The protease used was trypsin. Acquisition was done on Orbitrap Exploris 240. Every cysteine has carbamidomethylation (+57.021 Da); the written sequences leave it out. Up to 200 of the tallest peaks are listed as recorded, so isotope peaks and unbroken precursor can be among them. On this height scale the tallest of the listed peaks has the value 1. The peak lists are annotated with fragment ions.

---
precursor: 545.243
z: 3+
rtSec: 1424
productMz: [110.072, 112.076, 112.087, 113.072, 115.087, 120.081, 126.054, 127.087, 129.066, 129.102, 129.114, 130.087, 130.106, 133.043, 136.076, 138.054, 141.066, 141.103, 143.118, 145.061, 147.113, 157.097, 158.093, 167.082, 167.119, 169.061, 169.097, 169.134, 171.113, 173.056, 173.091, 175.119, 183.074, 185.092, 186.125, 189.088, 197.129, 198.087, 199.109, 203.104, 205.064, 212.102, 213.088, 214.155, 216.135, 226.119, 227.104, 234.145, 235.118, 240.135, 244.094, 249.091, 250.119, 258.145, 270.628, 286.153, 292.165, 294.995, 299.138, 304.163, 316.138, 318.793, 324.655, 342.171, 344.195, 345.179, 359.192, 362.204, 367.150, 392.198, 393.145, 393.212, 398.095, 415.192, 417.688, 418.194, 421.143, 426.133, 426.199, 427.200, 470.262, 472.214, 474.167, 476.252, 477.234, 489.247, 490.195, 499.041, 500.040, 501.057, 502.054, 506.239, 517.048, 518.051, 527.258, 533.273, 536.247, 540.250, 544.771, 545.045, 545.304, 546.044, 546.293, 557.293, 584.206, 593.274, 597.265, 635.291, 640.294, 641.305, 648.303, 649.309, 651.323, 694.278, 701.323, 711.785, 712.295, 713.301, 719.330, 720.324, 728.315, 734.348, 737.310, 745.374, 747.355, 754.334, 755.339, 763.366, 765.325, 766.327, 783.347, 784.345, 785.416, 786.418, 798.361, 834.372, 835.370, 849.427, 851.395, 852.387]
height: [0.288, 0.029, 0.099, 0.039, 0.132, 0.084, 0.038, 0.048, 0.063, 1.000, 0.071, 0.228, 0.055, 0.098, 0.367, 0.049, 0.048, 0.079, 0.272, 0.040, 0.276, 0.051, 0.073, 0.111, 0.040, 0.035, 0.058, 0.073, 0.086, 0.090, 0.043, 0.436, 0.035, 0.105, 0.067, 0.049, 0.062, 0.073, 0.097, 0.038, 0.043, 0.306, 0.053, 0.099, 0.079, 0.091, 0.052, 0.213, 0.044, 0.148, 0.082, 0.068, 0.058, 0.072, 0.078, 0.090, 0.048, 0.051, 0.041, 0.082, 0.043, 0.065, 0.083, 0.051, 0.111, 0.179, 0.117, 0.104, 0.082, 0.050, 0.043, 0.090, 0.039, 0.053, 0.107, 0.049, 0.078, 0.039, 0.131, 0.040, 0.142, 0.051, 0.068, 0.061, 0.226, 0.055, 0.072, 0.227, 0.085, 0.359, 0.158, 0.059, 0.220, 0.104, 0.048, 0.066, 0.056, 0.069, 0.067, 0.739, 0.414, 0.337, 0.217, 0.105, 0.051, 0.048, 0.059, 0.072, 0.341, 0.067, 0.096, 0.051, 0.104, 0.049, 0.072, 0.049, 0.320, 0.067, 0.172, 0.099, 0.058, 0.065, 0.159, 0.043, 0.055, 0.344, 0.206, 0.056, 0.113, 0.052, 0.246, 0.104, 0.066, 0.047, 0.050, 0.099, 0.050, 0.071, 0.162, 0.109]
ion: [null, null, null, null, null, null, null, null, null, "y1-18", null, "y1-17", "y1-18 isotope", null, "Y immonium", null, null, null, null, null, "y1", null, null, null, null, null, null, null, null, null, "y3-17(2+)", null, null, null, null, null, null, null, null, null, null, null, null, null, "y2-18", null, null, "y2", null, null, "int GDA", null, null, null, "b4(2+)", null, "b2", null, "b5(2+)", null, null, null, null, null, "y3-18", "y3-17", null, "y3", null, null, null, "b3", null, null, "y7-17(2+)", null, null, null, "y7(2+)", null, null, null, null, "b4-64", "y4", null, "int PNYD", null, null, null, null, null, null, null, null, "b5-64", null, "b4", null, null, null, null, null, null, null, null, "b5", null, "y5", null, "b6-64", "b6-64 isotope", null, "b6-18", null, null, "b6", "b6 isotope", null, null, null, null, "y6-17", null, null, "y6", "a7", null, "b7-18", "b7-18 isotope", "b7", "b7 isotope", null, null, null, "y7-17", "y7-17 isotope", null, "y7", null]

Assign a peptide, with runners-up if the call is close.
#1 KYTM(ox)GDAPNYDQSK - 0.99

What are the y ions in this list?
y1, y2, y3, y4, y5, y6 and y7.